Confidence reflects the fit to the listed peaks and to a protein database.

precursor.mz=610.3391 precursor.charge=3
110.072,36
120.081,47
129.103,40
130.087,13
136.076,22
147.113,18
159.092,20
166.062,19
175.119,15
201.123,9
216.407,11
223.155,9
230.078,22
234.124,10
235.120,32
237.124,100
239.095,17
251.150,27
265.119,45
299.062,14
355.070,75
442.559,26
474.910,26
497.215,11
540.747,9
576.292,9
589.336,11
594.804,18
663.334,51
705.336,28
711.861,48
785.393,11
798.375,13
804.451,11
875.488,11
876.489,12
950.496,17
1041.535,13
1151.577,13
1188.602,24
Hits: {"LHSLVKPSVDYVCQLK": "toss-up, 60%", "something else": "toss-up, 40%"}
Assignments:
110.072: imm. H
129.103: y1-18
130.087: y1-17
136.076: imm. Y
147.113: y1
223.155: a2
251.150: b2
576.292: y10(2+)
1151.577: y10

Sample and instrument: The sample is from Homo sapiens. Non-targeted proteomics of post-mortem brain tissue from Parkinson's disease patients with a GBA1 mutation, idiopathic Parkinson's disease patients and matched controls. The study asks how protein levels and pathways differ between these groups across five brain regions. Sample conditions: material: brain tissue; clinical group: idiopathic Parkinson's disease. The sample was digested using trypsin. Mass spectrometer Q Exactive HF, fragmentation HCD.